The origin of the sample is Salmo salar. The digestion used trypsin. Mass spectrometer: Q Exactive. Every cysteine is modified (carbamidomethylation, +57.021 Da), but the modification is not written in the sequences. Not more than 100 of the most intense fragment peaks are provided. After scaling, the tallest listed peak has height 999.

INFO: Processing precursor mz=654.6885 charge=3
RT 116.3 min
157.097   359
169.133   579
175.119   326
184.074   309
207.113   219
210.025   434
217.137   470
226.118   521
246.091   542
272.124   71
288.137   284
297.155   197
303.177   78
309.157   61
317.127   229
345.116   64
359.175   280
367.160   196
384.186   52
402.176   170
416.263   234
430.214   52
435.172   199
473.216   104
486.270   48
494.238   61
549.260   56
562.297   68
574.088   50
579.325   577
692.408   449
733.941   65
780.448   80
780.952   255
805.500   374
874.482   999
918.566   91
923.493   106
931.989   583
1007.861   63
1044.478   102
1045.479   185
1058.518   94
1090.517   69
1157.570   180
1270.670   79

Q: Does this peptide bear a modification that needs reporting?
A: No.

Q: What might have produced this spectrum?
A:
1. VDGMNIREEILIYLQR	99%

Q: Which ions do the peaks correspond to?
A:
175.119,y1
246.091,internal MN
272.124,b3
303.177,y2
359.175,internal MNI
416.263,y3
562.297,y4-NH3
579.325,y4
692.408,y5
780.448,y12++
805.500,y6
874.482,y14++
918.566,y7
931.989,y15++
1044.478,b9
1157.570,b10

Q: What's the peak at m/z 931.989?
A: That's y15++ at m/z 931.989, in other words the last 15 residues (DGMNIREEILIYLQR), charge 2+.